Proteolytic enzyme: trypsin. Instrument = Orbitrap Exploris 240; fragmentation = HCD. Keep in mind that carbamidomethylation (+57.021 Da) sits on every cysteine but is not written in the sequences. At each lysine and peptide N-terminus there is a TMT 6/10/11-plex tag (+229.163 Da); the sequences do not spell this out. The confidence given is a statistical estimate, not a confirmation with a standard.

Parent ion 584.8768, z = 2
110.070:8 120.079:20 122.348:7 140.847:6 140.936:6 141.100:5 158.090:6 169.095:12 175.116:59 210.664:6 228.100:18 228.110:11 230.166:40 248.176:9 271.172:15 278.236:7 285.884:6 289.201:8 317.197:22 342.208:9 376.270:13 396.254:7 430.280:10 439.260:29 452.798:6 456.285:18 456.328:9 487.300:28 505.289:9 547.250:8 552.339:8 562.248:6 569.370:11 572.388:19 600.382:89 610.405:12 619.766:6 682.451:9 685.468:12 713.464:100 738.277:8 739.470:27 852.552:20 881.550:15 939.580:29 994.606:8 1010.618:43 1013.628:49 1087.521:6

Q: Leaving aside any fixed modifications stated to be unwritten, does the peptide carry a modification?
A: Modifications to report: none.

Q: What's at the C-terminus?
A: Arginine, symbol R.

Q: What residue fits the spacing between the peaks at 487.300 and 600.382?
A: With a residue mass of 113.084, leucine or isoleucine (L/I) matches the gap of 113.082.

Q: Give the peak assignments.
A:
175.116	y1
456.285	y4
569.370	y5
682.451	y6
739.470	y7
852.552	y8
317.197	b1
430.280	b2
487.300	b3
600.382	b4
713.464	b5
881.550	b7
158.090	y1-NH3
271.172	y2-NH3
342.208	y3-NH3
439.260	y4-NH3
552.339	y5-NH3
289.201	a1
572.388	a4
685.468	a5
141.100	internal PA-CO
169.095	internal PA
230.166	whole tag

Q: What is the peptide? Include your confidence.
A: SLGLLPALR
How sure: 99%
Alternative assignments: nothing close

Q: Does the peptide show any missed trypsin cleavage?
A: Missed cleavages: none.

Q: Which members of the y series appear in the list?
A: y1, y4, y5, y6, y7 and y8.

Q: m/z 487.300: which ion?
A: That peak, m/z 487.300, is b3: the first 3 residues (SLG), charge 1+.

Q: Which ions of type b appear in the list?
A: b1, b2, b3, b4, b5 and b7.